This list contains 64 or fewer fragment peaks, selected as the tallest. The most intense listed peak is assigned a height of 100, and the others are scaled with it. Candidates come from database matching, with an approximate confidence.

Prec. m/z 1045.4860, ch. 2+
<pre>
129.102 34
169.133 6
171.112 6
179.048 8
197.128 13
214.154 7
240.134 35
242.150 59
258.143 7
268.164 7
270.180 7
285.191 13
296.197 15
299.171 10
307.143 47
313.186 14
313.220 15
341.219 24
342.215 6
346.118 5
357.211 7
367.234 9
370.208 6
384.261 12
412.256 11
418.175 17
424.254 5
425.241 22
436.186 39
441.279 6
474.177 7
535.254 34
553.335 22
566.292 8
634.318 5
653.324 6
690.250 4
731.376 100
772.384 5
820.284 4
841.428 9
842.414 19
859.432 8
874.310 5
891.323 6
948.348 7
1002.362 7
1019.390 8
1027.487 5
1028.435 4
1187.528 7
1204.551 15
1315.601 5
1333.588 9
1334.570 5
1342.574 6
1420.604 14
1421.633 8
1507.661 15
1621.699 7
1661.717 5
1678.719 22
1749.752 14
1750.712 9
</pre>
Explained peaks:
| m/z | ion |
|---|---|
| 169.133 | int PV-CO |
| 171.112 | int GI |
| 179.048 | y(1) |
| 197.128 | int PV |
| 214.154 | a(3) |
| 240.134 | int EK-H2O |
| 242.150 | b(3) |
| 258.143 | int EK |
| 270.180 | int GIV |
| 296.197 | int PVV |
| 307.143 | y(2) |
| 341.219 | b(4) |
| 346.118 | int C(+57.02)GQ |
| 357.211 | int VEK |
| 384.261 | a(5) |
| 412.256 | b(5) |
| 418.175 | y(3)-H2O |
| 424.254 | int QPVV |
| 425.241 | int PVVE |
| 436.186 | y(3) |
| 474.177 | int C(+57.02)GQQ |
| 535.254 | y(4) |
| 553.335 | int PVVEK |
| 566.292 | b(7)-NH3 |
| 634.318 | y(5) |
| 653.324 | b(8)-NH3 |
| 731.376 | y(6) |
| 841.428 | y(7)-H2O |
| 842.414 | y(7)-NH3 |
| 859.432 | y(7) |
| 1027.487 | y(9)-NH3 |
| 1187.528 | y(10)-NH3 |
| 1204.551 | y(10) |
| 1333.588 | y(11) |
| 1342.574 | b(14)-NH3 |
| 1507.661 | y(13) |
| 1621.699 | y(14) |
| 1678.719 | y(15) |
| 1749.752 | y(16) |
Plausible peptides:
  AGIVAGNSSEC(+57.02)GQQPVVEKC(+57.02) | secure, 99%
Chemical formula: C84H140N26O32S2; Calculated monoisotopic mass: 2088.9568 Da; Intensity explained: 75%; Bonds covered: 14 of 19; Precursor neutral mass: 2088.957 Da

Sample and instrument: Experimental condition: run type: standard. The fragments were produced by HCD. Source: synthetic peptides.